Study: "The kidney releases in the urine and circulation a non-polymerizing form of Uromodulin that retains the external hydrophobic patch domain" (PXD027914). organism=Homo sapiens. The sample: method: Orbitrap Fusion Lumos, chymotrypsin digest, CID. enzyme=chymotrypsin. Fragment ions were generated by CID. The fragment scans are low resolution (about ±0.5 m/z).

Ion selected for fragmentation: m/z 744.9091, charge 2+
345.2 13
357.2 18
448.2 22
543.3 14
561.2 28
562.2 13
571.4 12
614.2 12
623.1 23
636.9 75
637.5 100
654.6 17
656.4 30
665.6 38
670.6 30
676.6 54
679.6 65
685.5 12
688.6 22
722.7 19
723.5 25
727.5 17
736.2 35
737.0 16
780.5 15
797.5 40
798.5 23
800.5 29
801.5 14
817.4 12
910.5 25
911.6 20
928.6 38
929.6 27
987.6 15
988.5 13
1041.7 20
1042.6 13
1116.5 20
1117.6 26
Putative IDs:
1) TDC(cam)AIKKGLEQLL, very high
Modified residues: carbamidomethylation on C3
Elemental formula: C64H113N17O21S
Calculated monoisotopic mass: 1487.8018 Da
Error: +1.3 ppm
Intensity explained: 44%
Cleavages seen: 9 of 12
Measured neutral mass: 1487.804 Da
Fragment annotation:
ion	m/z
y11++	636.9
b12++	679.6
y8	928.6
parent-H2O++	736.2
y7	800.5
b5	561.2
y8 iso1	929.6
b11++	623.1
b4	448.2
b10	1116.5
y9	1041.7
b9	987.6
y7 iso1	801.5
y9 iso1	1042.6
b5 iso1	562.2
b6++	345.2
b7	817.4